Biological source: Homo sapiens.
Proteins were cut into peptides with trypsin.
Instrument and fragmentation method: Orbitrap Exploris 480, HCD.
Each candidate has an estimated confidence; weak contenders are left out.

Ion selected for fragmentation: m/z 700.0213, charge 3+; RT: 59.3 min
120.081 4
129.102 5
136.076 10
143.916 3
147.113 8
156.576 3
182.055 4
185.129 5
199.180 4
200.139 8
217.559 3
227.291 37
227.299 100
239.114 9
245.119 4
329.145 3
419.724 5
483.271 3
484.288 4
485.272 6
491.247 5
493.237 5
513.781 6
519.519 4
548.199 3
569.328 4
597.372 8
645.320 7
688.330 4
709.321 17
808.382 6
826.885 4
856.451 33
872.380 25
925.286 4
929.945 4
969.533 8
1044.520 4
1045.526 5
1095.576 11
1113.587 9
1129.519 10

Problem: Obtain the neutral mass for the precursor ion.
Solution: The neutral mass is 2097.042 Da, from (m/z − 1.00728) × 3.

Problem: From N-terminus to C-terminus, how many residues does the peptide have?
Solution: The peptide has 19 residues.

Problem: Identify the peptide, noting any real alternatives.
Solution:
* RDLVLSGDLGSLYAM(ox)TQDK, confident

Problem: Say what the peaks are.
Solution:
- y(1)-H2O, 129.10
- imm(Y), 136.08
- y(1), 147.11
- b(8)-H2O^2+, 419.72
- b(4), 484.29
- b(9)^2+, 485.27
- y(4), 491.25
- y(8)^2+, 493.24
- b(10)^2+, 513.78
- b(5), 597.37
- y(6)-CH4SO, 645.32
- y(6), 709.32
- y(7)-CH4SO, 808.38
- b(8), 856.45
- y(7), 872.38
- b(9), 969.53
- b(11)-H2O, 1095.58
- b(11), 1113.59
- y(10), 1129.52

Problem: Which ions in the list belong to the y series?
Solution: y1, y4, y6, y7, y8 and y10.